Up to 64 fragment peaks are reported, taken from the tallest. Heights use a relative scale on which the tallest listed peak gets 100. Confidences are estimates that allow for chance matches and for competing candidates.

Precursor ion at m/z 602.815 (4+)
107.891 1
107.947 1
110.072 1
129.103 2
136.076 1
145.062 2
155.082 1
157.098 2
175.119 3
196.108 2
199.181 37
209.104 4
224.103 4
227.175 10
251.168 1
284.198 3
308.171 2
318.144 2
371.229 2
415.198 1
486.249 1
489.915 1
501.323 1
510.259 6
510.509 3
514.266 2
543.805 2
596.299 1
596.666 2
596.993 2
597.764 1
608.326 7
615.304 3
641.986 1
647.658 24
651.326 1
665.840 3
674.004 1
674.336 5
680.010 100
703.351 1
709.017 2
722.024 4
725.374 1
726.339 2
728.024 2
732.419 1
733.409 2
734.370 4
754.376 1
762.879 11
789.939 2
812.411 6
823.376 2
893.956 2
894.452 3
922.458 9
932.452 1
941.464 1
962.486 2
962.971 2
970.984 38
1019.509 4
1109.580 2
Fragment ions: {"175.119": "y1", "501.323": "y4", "251.168": "y4++", "543.805": "y10++", "608.326": "y11++", "665.840": "y12++", "734.370": "y13++", "489.915": "y13+++", "762.879": "y14++", "812.411": "y15++", "596.299": "y16+++", "922.458": "y17++", "615.304": "y17+++", "970.984": "y18++", "647.658": "y18+++", "1019.509": "y19++", "680.010": "y19+++", "709.017": "y20+++", "728.024": "y21+++", "227.175": "b2", "284.198": "b3", "371.229": "b4", "199.181": "a2", "129.103": "int. VG-CO", "145.062": "int. GS", "155.082": "int. PG", "157.098": "int. VG", "318.144": "int. PGY", "415.198": "int. PPGY", "514.266": "int. PPGYV", "110.072": "Imm-H", "136.076": "Imm-Y"}
Best match: LIGSPPGYVGHDEGGQLTEAVRR
Reliability: 99%
Could also be: none
Monoisotopic mass: 2407.2244 Da
Matched intensity: 81%
Bond coverage: 14 of 22
Protein: ATPase AAA-2 domain protein (Amuc_0059, B2ULB6)
Position in protein: 615-637
Stretches of unproven order: G14-E19, A20-R22

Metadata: The biological material was derived from Akkermansia muciniphila ATCC BAA-835. Recorded for this sample: strain: MucT (ATCC BAA-835); material: cells; medium: basal medium; treatment: vehicle control; time: 21 h. Digest: trypsin. Mass spectrometer Orbitrap Exploris 480, fragmentation HCD.